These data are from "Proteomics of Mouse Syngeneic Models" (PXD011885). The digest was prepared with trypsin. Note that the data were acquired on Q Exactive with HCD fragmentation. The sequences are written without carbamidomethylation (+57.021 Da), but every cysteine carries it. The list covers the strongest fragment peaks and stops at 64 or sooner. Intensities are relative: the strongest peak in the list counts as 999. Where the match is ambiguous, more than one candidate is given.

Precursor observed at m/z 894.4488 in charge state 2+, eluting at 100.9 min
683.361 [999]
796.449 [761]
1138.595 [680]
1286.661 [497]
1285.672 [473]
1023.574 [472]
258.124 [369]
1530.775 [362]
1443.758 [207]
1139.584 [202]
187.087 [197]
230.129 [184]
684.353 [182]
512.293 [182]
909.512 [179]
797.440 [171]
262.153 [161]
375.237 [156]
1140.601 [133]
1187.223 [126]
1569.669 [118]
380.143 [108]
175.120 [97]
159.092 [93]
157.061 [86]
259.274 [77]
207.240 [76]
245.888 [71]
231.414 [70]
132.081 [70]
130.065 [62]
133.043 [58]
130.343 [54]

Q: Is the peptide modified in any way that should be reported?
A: None.

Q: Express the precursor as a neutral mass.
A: By the relation M = (m/z − 1.00728) × 2, M is 1786.883 Da.

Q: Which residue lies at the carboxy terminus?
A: Arginine (R)

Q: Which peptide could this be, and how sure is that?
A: AWSSAFDNLIGNHISR
Confidence: firm, 99%

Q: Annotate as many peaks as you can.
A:
- imm(W), 159.09
- y1, 175.12
- a2, 230.13
- b2, 258.12
- y2, 262.15
- y3, 375.24
- y4, 512.29
- y6, 683.36
- y7, 796.45
- y8, 909.51
- y9, 1023.57
- y10, 1138.60
- y11, 1285.67
- y13, 1443.76
- y14, 1530.78

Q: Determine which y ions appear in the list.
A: y1, y2, y3, y4, y6, y7, y8, y9, y10, y11, y13 and y14.

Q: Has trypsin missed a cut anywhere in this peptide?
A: Count: 0.

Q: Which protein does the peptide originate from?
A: Cationic amino acid transporter 3 (Slc7a3, P70423), residues 131 to 146.

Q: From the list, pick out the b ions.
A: b2.